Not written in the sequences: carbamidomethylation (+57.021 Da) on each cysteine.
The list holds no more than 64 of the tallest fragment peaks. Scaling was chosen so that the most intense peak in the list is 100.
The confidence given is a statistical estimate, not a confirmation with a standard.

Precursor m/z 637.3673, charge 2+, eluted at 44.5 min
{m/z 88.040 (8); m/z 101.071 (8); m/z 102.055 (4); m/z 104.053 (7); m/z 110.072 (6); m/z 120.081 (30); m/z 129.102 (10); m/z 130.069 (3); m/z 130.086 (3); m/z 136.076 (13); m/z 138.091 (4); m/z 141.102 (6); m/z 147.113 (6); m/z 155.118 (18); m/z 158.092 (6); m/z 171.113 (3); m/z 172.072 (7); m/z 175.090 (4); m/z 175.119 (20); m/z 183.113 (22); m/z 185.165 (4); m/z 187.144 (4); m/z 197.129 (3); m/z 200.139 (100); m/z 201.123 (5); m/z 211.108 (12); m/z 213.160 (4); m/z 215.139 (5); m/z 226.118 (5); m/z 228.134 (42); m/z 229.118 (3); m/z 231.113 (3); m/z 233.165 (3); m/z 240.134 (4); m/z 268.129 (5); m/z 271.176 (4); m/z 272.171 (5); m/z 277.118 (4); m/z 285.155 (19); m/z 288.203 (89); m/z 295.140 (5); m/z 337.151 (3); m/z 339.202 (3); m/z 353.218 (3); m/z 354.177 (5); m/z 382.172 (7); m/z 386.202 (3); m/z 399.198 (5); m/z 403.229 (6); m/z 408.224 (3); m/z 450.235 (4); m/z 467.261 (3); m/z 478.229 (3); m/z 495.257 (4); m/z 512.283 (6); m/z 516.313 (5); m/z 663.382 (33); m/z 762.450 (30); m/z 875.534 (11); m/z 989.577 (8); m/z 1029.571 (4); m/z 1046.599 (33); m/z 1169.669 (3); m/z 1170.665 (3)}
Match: NLGNLVFIDLR (secure, 99%)
Modifications: none | Molecular formula: C58H96N16O16 | Calculated monoisotopic mass: 1272.7190 Da | Intensity explained: 74% | Cleavages seen: 9 of 10 | Neutral mass: 1272.720 Da | Residues the ladder does not order: N1-L2
Interpreted peaks: {"88.040": "immonium D", "120.081": "immonium F", "158.092": "y1-NH3", "171.113": "LG internal", "172.072": "GN internal", "175.119": "y1", "185.165": "LV-CO internal", "200.139": "a2", "201.123": "ID-CO internal", "211.108": "b2-NH3", "213.160": "LV internal", "228.134": "b2", "229.118": "ID internal", "268.129": "b3-NH3", "271.176": "y2-NH3", "285.155": "b3", "288.203": "y2", "382.172": "b4-NH3", "386.202": "y3-NH3", "399.198": "b4", "403.229": "y3", "495.257": "b5-NH3", "512.283": "b5", "516.313": "y4", "663.382": "y5", "762.450": "y6", "875.534": "y7", "989.577": "y8", "1029.571": "y9-NH3", "1046.599": "y9"}

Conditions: Peptides were generated by digestion with trypsin. Fragmentation: HCD; instrument: Q Exactive.